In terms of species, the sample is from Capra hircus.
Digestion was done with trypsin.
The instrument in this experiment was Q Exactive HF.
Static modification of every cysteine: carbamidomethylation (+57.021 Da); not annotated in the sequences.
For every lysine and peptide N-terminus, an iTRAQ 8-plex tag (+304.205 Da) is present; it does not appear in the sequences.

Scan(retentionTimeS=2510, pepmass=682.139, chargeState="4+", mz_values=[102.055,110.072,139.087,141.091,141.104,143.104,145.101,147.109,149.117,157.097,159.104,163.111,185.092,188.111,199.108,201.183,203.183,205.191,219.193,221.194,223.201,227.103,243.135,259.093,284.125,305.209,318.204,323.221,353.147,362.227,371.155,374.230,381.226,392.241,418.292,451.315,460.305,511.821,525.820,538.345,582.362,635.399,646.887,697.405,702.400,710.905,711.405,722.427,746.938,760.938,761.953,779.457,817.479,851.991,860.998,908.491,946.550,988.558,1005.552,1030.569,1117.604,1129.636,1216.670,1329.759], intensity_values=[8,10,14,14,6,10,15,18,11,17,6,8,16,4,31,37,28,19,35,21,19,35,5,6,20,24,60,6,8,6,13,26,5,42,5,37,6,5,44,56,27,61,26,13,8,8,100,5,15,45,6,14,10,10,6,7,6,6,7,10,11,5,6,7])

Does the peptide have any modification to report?
Negative.

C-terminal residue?
Residue: lysine (K).

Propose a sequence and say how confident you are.
SPEKIEEVLSPEGSPSK, very high, 99%

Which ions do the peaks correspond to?
451.315 y1; 538.345 y2; 635.399 y3; 318.204 y3++; 722.427 y4; 779.457 y5; 908.491 y6; 1005.552 y7; 392.241 b1; 525.820 b4++; 582.362 b5++; 646.887 b6++; 711.405 b7++; 760.938 b8++; 817.479 b9++; 860.998 b10++; 381.226 y5-H2O++; 702.400 b7-H2O++; 851.991 b10-H2O++; 157.097 int SP-CO; 185.092 int SP; 199.108 int PE-CO; 227.103 int PE; 243.135 int IE; 259.093 int EE; 284.125 int PEG; 371.155 int SPEG; 1030.569 int PEKIEE; 102.055 E immonium; 305.209 whole tag

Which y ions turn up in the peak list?
y1, y2, y3, y4, y5, y6 and y7.

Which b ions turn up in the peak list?
b1, b4, b5, b6, b7, b8, b9 and b10.

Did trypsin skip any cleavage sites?
The missed-cleavage count is 1, with no cut after K4.